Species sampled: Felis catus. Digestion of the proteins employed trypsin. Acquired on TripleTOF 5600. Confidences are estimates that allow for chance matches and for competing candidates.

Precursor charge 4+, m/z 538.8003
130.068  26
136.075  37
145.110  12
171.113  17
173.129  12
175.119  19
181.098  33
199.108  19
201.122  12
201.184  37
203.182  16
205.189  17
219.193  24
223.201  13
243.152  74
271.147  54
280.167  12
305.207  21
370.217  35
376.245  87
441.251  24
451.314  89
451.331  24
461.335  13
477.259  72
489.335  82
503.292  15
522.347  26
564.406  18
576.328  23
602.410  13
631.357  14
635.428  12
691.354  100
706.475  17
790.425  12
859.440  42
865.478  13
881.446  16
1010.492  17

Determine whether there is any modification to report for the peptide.
Yes, it has an iTRAQ 8-plex tag on the N-terminus and an iTRAQ 8-plex tag on K15.

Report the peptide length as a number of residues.
15 residues.

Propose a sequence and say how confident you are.
1. (+304.21)-GDVDVSLPTVEGDLK(+304.21) (prob. 99%)

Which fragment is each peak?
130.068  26 unassigned
136.075  37 unassigned
145.110  12 unassigned
171.113  17 unassigned
173.129  12 unassigned
175.119  19 unassigned
181.098  33 unassigned
199.108  19 unassigned
201.122  12 unassigned
201.184  37 unassigned
203.182  16 unassigned
205.189  17 unassigned
219.193  24 unassigned
223.201  13 unassigned
243.152  74 unassigned
271.147  54 unassigned
280.167  12 unassigned
305.207  21 unassigned
370.217  35 unassigned
376.245  87 unassigned
441.251  24 unassigned
451.314  89 y1
451.331  24 unassigned
461.335  13 unassigned
477.259  72 b2
489.335  82 unassigned
503.292  15 unassigned
522.347  26 unassigned
564.406  18 y2
576.328  23 b3
602.410  13 unassigned
631.357  14 unassigned
635.428  12 unassigned
691.354  100 b4
706.475  17 unassigned
790.425  12 b5
859.440  42 b6-H2O
865.478  13 y5
881.446  16 unassigned
1010.492  17 unassigned

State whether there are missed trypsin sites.
None.